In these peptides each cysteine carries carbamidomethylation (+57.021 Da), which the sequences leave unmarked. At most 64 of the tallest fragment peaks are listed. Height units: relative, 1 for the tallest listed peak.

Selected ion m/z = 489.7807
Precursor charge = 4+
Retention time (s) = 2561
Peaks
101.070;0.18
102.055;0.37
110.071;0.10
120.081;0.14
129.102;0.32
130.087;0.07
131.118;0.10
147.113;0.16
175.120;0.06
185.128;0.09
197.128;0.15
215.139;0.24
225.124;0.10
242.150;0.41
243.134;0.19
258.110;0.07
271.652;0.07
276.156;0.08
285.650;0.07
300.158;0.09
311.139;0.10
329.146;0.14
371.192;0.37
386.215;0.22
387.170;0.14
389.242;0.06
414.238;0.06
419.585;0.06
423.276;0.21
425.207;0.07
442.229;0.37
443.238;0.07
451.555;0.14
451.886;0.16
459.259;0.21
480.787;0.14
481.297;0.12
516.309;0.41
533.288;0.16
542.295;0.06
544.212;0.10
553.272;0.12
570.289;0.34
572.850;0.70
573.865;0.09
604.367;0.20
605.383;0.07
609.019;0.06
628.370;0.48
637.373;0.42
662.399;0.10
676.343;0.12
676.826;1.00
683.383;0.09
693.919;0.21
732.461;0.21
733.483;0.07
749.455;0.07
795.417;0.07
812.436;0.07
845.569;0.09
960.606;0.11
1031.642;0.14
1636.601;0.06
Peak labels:
147.113 → y1
276.156 → y2
389.242 → y3
604.367 → y5
732.461 → y6
423.276 → y7(2+)
480.787 → y8(2+)
516.309 → y9(2+)
572.850 → y10(2+)
637.373 → y11(2+)
693.919 → y12(2+)
242.150 → b2
371.192 → b3
442.229 → b4
570.289 → b5
129.102 → y1-H2O
130.087 → y1-NH3
628.370 → y11-H2O(2+)
225.124 → b2-NH3
425.207 → b4-NH3
414.238 → a4
542.295 → a5
185.128 → int LA
215.139 → int LE-CO
243.134 → int LE
258.110 → int QE
300.158 → int LAD
329.146 → int QEA
101.070 → imm(Q)
102.055 → imm(E)
Candidates: {"LQEAQLELADIKSKLEK": 0.99}
Modifications: none; Theoretical neutral mass: 1955.0939 Da; Error: -0.1 ppm; Explained intensity: 60%; Source protein: Protein phosphatase 1 regulatory subunit 12B (PPP1R12B, O60237); Location: 900-916; Species: Homo sapiens; Measured neutral mass: 1955.094 Da

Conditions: Organism of origin: Homo sapiens. Protein cleavage by trypsin. Acquired with HCD fragmentation.